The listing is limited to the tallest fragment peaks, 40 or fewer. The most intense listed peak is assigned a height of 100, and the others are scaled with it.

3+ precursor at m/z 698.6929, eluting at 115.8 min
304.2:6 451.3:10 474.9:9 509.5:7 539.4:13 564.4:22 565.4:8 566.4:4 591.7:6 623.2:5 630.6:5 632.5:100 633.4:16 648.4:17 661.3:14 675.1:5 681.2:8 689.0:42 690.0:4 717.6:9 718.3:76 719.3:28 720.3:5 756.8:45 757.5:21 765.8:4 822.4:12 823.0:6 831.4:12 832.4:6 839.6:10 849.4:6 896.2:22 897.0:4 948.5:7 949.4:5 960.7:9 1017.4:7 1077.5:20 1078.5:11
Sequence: [TMTpro]-WTWAVEWLGDELER
How sure: very high
Modifications: a TMTpro tag on the N-terminus
Formula: C92[13C]7H141N21[15N]2O27
Error: +1.2 ppm
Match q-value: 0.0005
Measured neutral mass: 2093.057 Da
Explained peaks:
mz,ion
304.2,y2
474.9,b5++
509.5,y8++
539.4,b6++
564.4,a2
632.5,b7++
661.3,y5
689.0,b8++
717.6,b9++
718.3,y6
719.3,y6 iso1
765.8,b10-H2O++
831.4,y7
832.4,y7 iso1
839.6,b11++
849.4,b4
896.2,b12++
948.5,b5
949.4,b5 iso1
960.7,b13++
1017.4,y8
1077.5,b6
1078.5,b6 iso1

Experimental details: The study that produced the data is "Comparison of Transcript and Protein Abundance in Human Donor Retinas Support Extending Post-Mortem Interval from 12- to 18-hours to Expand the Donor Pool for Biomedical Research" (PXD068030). The sample originates from Homo sapiens. Sample details: material: retina (macular punch inferior to fovea); mixed in multiplex: post-mortem interval 12 h and 18 h, 7 donors; fraction: high pH fraction 30% acetonitrile. Digestion enzyme: trypsin. Acquired on Orbitrap Eclipse with CID. Fragment masses are of low resolution, good to about 0.5 m/z.